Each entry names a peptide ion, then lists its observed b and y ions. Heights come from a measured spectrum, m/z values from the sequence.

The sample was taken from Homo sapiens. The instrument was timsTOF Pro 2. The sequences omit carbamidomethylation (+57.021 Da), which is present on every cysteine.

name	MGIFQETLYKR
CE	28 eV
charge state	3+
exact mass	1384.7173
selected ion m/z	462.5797
302.15;14 = b3
303.21;48 = y2
340.71;41 = y5^2
405.23;82 = y6^2
466.28;63 = y3
469.26;64 = y7^2
542.79;54 = y8^2
579.36;37 = y4
599.33;60 = y9^2
627.85;51 = y10^2
680.41;18 = y5
807.37;45 = b7
809.45;100 = y6
920.45;34 = b8
937.51;26 = y7
1084.58;28 = y8

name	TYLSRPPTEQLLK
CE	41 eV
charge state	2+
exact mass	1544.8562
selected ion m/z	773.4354
265.12;79 = b2
373.28;61 = y3
378.20;79 = b3
465.23;65 = b4
501.34;8 = y4
621.34;100 = b5
630.38;66 = y5
815.44;8 = b7
828.48;45 = y7
916.49;42 = b8
925.54;49 = y8
1045.53;40 = b9
1081.64;26 = y9
1173.59;57 = b10
1286.67;52 = b11
1399.76;18 = b12

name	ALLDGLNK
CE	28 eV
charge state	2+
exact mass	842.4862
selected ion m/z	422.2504
374.24;47 = y3
431.26;49 = y4
546.29;100 = y5
659.37;36 = y6
697.39;29 = b7
772.46;47 = y7

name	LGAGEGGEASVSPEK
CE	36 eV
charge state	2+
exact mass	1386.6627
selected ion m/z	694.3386
242.15;53 = b3
276.16;57 = y2
373.21;70 = y3
428.21;19 = b5
460.24;86 = y4
485.24;42 = b6
559.31;40 = y5
646.34;67 = y6
671.30;61 = b8
717.38;50 = y7
742.34;55 = b9
829.37;42 = b10
846.42;30 = y8
903.44;43 = y9
928.44;44 = b11
960.46;100 = y10
1089.51;25 = y11
1146.53;89 = y12
1217.56;28 = y13
1241.56;27 = b14
1274.59;15 = y14

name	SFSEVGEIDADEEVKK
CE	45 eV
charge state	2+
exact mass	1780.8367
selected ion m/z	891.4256
374.28;34 = y3
451.18;63 = b4
503.32;74 = y4
550.25;56 = b5
607.27;53 = b6
632.36;57 = y5
736.31;37 = b7
747.39;52 = y6
818.43;100 = y7
849.40;39 = b8
933.45;94 = y8
964.43;32 = b9
1046.54;8 = y9
1150.49;37 = b11
1175.58;40 = y10
1232.60;63 = y11
1331.67;17 = y12
1408.58;6 = b13
1547.74;26 = y14

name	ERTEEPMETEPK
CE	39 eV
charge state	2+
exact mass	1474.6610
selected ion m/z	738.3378
373.21;40 = y3
645.28;71 = b5
831.39;73 = y7
873.38;100 = b7
1002.42;92 = b8
1232.51;45 = b10

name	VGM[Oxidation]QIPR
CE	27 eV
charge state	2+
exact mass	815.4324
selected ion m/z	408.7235
272.17;73 = y2
304.13;31 = b3
385.26;48 = y3
432.19;43 = b4
513.31;100 = y4
642.33;32 = b6
660.35;23 = y5
717.37;75 = y6